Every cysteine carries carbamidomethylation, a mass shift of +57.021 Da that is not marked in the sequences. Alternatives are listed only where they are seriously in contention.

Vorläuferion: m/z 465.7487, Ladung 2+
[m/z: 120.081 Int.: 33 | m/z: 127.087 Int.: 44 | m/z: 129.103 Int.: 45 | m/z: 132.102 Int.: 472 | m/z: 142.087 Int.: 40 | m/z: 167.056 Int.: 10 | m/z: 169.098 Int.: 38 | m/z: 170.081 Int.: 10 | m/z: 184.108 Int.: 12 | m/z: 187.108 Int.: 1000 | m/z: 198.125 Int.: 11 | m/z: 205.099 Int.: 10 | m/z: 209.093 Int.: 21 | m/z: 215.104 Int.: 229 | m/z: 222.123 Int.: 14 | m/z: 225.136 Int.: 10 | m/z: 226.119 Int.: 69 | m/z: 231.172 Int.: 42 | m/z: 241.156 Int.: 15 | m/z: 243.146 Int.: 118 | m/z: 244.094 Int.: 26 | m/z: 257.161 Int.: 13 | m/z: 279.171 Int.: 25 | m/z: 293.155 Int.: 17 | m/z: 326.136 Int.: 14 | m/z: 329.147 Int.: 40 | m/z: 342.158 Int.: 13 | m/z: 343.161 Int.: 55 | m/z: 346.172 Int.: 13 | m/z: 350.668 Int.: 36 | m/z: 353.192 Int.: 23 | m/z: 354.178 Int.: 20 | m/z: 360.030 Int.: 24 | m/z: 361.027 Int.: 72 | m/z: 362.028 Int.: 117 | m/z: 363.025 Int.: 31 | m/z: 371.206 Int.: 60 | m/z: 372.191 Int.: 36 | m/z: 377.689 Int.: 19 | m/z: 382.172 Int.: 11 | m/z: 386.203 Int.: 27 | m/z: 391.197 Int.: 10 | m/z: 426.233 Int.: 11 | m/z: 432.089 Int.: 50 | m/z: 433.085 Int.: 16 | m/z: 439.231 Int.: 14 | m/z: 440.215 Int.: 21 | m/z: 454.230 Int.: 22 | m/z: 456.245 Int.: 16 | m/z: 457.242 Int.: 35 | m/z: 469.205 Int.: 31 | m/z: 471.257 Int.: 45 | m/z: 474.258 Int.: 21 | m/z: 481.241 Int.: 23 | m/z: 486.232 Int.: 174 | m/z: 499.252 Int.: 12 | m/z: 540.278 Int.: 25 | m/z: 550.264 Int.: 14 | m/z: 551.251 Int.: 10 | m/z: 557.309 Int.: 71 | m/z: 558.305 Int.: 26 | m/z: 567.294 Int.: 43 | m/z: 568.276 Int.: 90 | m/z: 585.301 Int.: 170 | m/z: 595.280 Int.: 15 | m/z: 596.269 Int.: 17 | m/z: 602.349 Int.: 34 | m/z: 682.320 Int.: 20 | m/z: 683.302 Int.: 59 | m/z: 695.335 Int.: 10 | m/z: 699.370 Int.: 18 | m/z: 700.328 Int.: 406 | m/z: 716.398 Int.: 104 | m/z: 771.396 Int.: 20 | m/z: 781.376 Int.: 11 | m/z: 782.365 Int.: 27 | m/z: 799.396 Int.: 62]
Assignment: DVNKQDVL
Match confidence: 99%
PTMs: none
Elemental formula: C39H67N11O15
Calculated mass: 929.4818 Da
Precursor error: +1.1 ppm
Matched intensity: 77%
Backbone bonds with an ion: 6 of 7
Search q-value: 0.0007
Cleavage: one end was not made by the enzyme
Assigned peaks:
132.10 → y1
187.11 → a2
215.10 → b2
231.17 → y2
243.15 → int NK
244.09 → int QD
257.16 → int KQ
293.16 → b5 2+
329.15 → b3
342.16 → b6-NH3 2+
343.16 → int QDV
350.67 → b6 2+
371.21 → int NKQ
372.19 → int KQD
391.20 → b7-H2O 2+
439.23 → b4-H2O
440.22 → b4-NH3
456.25 → y4-H2O
457.24 → b4
471.26 → int KQDV
474.26 → y4
486.23 → int NKQD
557.31 → a5
567.29 → b5-H2O
568.28 → b5-NH3
585.30 → b5
602.35 → y5
682.32 → b6-H2O
683.30 → b6-NH3
699.37 → y6-NH3
700.33 → b6
716.40 → y6
782.37 → b7-NH3
799.40 → b7

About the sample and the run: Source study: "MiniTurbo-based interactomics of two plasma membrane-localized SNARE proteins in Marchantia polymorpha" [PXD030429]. The sample analysed here came from Marchantia polymorpha. The digestion used trypsin. Recorded with HCD fragmentation (instrument: Q Exactive).